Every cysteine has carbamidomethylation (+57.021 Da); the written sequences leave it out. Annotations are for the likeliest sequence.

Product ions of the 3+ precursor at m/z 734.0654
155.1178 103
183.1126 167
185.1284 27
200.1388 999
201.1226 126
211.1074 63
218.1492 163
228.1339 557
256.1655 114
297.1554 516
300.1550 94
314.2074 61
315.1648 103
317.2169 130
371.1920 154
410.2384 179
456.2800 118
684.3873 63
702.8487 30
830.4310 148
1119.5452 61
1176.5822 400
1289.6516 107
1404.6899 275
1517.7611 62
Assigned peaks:
| m/z | ion |
|---|---|
| 185.1284 | IA internal |
| 200.1388 | a2 |
| 201.1226 | y2-NH3 |
| 211.1074 | b2-NH3 |
| 218.1492 | y2 |
| 228.1339 | b2 |
| 256.1655 | IAA internal |
| 297.1554 | b3-H2O |
| 300.1550 | AID internal |
| 314.2074 | LSL internal |
| 315.1648 | b3 |
| 317.2169 | y3 |
| 371.1920 | AAID internal |
| 410.2384 | b4-H2O |
| 684.3873 | y6 |
| 702.8487 | y13(2+) |
| 830.4310 | y16(2+) |
| 1119.5452 | y10 |
| 1176.5822 | y11 |
| 1289.6516 | y12 |
| 1404.6899 | y13 |
| 1517.7611 | y14 |
Leading candidate: NLSLIAAIDLGSNSFHMVVAK
Reliability: 99%
PTMs: none
Calculated mass: 2199.1722 Da
Bonds covered: 11 of 20
Protein's organism: Pseudomonas putida
Precursor neutral mass: 2199.174 Da
Order not fixed by the main ion series: N1-L2, S12-F15, H16-V18, A20-K21

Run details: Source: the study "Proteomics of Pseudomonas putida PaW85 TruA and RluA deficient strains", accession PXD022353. Sample: Pseudomonas putida KT2440. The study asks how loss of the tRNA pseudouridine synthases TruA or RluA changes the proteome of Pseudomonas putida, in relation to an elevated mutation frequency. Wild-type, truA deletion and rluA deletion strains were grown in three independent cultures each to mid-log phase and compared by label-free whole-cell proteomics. Sample conditions: strain: PaW85 (KT2440 isogenic); material: whole cells; genotype: rluA deletion; medium: M9 glucose + casamino acids; time: mid-log phase. The peptides result from digestion with trypsin. Instrument used: LTQ Orbitrap XL.